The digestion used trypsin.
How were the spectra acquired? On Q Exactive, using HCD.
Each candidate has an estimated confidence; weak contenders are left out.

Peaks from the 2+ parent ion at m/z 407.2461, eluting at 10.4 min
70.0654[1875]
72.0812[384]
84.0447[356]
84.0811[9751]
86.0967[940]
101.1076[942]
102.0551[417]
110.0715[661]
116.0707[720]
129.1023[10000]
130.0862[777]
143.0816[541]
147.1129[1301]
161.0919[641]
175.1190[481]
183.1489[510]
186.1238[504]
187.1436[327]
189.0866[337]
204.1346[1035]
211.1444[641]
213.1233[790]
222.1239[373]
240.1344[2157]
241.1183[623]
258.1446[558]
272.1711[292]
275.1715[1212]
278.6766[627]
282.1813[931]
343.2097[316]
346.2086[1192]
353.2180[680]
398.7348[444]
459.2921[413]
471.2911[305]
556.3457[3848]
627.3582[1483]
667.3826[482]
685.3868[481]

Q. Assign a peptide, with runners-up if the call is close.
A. KEPLAAGK (prob. 0.99)

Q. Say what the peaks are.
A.
70.0654 imm P
84.0447 imm E-H2O
84.0811 imm K-NH3
86.0967 imm L/I
101.1076 a1
102.0551 imm E
129.1023 y1-H2O
130.0862 y1-NH3
147.1129 y1
186.1238 y2-H2O
204.1346 y2
240.1344 b2-H2O
241.1183 b2-NH3
258.1446 b2
275.1715 y3
278.6766 y6²⁺
282.1813 int PLA
346.2086 y4
353.2180 int PLAA
398.7348 precursor-NH3²⁺
459.2921 y5
556.3457 y6
667.3826 b7
685.3868 y7